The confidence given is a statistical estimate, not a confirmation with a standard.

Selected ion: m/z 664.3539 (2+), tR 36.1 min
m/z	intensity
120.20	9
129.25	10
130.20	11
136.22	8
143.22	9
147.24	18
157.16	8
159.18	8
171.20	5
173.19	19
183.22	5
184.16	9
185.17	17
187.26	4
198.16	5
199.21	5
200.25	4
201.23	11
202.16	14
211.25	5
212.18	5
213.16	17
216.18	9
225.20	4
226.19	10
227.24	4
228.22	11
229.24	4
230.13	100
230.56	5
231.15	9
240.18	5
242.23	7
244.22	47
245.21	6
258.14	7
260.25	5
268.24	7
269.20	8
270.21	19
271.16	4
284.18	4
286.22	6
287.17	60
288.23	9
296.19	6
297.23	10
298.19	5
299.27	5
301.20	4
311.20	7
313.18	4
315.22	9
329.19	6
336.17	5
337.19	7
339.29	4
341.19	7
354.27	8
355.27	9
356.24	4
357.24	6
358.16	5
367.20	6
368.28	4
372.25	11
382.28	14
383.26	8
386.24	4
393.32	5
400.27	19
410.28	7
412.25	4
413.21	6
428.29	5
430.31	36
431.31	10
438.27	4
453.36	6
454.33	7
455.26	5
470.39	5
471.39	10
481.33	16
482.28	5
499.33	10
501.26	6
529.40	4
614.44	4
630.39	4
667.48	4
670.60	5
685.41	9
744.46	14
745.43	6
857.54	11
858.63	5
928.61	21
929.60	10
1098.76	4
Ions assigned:
y(1): 147.24
y(2): 244.22
y(3): 430.31
y(4): 529.40
y(5): 630.39
y(6): 744.46
y(7): 857.54
y(8): 928.61
y(10): 1098.76
b(2): 230.13
b(3): 287.17
b(4): 400.27
b(5): 471.39
y(1)-H2O: 129.25
y(1)-NH3: 130.20
y(2)-H2O: 226.19
b(2)-H2O: 212.18
b(2)-NH3: 213.16
b(3)-H2O: 269.20
b(3)-NH3: 270.21
b(4)-H2O: 382.28
b(5)-H2O: 453.36
b(5)-NH3: 454.33
a(2): 202.16
a(4): 372.25
immonium W: 159.18
y(3) iso1: 431.31
y(6) iso1: 745.43
y(7) iso1: 858.63
y(8) iso1: 929.60
Proposed sequence: NDGIAINTVWPK
Certainty: very high, 99%
Mods: none
Matched intensity: 53%
Measured neutral mass: 1326.693 Da
Order not fixed by the main ion series: N1-D2

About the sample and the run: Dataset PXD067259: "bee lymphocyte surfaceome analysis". The analysed material came from Apis mellifera. Sample details: material: hemocytes; extract: cell-surface tryptic shaving peptides. Digest: trypsin. Recorded with HCD fragmentation (instrument: Orbitrap Exploris 240). Fragments were measured at unit resolution, so match them within 0.5 m/z.